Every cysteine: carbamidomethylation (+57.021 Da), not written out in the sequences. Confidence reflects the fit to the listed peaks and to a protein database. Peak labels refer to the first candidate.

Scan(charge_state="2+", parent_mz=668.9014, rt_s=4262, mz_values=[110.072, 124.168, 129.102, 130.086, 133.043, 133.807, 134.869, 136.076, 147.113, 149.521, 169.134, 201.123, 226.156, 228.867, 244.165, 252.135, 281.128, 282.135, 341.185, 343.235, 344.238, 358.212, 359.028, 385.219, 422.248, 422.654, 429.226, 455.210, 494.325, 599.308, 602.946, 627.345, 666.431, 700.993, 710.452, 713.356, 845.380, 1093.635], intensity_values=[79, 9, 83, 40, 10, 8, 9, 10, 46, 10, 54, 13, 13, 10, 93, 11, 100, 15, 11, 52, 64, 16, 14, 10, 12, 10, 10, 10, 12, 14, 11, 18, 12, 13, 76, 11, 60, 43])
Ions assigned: y(1) at 147.11; y(2) at 244.17; y(3) at 358.21; y(6) at 627.35; b(3) at 385.22; b(6) at 710.45; b(10) at 1093.64; y(1)-H2O at 129.10; y(1)-NH3 at 130.09; y(2)-H2O at 226.16; y(3)-NH3 at 341.19
Best match: RVELLVPATNPK
Match probability: 90%
Modified residues: none; Chemical formula: C60H105N17O17; Theoretical neutral mass: 1335.7874 Da; Precursor mass error: +0.6 ppm; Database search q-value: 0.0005; Order not fixed by the main ion series: R1-E3, L4-V6, P7-T9

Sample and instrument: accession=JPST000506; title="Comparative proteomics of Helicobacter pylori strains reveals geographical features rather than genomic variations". Conditions of this sample: organism: Helicobacter pylori. The enzyme used for digestion was trypsin.